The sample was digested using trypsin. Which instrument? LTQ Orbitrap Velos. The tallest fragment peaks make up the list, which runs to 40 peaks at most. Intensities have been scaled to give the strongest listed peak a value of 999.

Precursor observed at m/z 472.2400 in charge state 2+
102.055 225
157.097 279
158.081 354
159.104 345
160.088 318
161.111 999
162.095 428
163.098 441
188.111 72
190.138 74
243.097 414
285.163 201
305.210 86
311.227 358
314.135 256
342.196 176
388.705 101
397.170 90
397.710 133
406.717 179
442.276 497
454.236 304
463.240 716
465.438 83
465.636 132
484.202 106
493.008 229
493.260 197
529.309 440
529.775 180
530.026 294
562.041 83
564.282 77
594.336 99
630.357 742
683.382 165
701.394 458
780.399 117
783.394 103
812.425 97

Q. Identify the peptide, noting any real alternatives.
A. [Acetyl]-AEATSPGLR, probability 90%

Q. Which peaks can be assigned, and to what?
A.
| m/z | ion |
|---|---|
| 442.28 | y(4) |
| 529.31 | y(5) |
| 630.36 | y(6) |
| 701.39 | y(7) |
| 243.10 | b(2) |
| 314.14 | b(3) |
| 683.38 | y(7)-H2O |
| 342.20 | y(7)-H2O++ |
| 812.43 | y(8)-H2O |
| 406.72 | y(8)-H2O++ |
| 397.17 | b(4)-H2O |
| 484.20 | b(5)-H2O |
| 463.24 | prec-H2O++ |
| 102.06 | immonium E |

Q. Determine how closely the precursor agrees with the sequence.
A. Calculated m/z: 472.2458; error: -12.3 ppm.

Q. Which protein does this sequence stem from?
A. Nodulation protein E (PTTT1_LOCUS35120, A0A8J9SRF5), residues 2 to 10.